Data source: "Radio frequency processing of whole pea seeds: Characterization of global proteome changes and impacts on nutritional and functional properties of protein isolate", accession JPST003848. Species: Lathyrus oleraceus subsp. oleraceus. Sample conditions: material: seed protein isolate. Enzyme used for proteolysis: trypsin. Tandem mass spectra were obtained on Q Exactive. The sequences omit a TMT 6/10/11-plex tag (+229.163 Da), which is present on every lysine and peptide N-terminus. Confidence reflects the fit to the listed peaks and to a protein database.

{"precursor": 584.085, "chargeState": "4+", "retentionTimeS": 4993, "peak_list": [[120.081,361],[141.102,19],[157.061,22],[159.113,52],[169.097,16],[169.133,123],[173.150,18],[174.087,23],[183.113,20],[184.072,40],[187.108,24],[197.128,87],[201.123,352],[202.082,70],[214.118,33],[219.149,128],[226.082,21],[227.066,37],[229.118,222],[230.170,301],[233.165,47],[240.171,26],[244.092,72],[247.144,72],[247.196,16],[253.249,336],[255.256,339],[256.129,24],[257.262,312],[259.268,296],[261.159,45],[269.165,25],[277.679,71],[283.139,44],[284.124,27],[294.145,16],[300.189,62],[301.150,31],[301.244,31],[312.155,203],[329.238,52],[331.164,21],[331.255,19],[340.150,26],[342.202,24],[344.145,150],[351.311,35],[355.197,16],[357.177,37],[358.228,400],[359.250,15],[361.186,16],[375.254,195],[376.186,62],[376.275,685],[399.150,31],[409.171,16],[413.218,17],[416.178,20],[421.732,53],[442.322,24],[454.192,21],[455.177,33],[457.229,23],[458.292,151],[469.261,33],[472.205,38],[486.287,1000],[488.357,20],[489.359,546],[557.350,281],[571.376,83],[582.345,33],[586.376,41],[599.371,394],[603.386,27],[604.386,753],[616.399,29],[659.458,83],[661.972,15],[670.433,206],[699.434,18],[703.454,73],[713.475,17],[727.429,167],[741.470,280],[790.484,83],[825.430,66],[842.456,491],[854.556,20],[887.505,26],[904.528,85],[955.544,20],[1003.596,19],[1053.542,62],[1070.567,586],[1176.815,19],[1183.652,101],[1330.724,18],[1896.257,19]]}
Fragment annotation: imm. F 120.081, SV-CO internal 159.113, SV-H2O internal 169.097, NS-CO internal 174.087, NS-H2O internal 184.072, SV internal 187.108, DL-CO internal 201.123, NS internal 202.082, VN internal 214.118, FV-CO internal 219.149, DL internal 229.118, cleaved tag 230.170, LF-CO internal 233.165, QD internal 244.092, FV internal 247.144, LF internal 261.159, VNS-H2O internal 283.139, VNS internal 301.150, LDL internal 342.202, DLD internal 344.145, LQD internal 357.177, b(1) 358.228, y(1)-NH3 359.250, FVN internal 361.186, DLF internal 376.186, y(1) 376.275, NSVD internal 416.178, DLDL internal 457.229, a(2) 458.292, b(2)-NH3 469.261, QDLD internal 472.205, b(2) 486.287, y(2) 489.359, a(3) 571.376, b(3)-NH3 582.345, y(3)-H2O 586.376, b(3) 599.371, y(3) 604.386, a(4) 699.434, y(4) 703.454, b(4) 727.429, y(5) 790.484, b(5)-NH3 825.430, b(5) 842.456, y(6)-NH3 887.505, y(6) 904.528, b(6) 955.544, y(7) 1003.596, b(7)-NH3 1053.542, b(7) 1070.567, b(8) 1183.652, b(9) 1330.724
Peptide matches:
1. QQLQDLDLFVNSVDLK (tentative, 50%)
2. QQLQDLDIFVNSVDIK (tentative, 50%)